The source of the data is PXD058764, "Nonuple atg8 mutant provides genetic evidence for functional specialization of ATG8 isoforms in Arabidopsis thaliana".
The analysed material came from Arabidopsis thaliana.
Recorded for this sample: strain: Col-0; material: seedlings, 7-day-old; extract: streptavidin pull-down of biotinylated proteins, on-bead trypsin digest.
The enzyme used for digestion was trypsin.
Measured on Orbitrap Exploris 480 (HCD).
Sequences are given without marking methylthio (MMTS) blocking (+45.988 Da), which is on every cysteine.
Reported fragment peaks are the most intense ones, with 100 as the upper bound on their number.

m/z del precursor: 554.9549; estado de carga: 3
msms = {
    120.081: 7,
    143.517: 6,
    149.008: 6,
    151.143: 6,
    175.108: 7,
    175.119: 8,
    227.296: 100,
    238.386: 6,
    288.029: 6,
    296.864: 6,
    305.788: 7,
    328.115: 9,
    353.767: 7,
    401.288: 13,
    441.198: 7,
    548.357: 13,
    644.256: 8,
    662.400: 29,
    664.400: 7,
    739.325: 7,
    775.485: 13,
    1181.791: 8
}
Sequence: TTNPDDIMLNFIIR
Confidence: probable
PTMs: none
Chemical formula: C73H119N19O23S
Mass error: -1.1 ppm
Explained intensity: 42%
Backbone bonds with an ion: 6 of 13
Ions assigned:
120.081,imm F
175.108,a_2
175.119,y_1
328.115,int(PDD)
401.288,y_3
441.198,int(PDDI)
548.357,y_4
644.256,b_6
662.400,y_5
739.325,b_7-18
775.485,y_6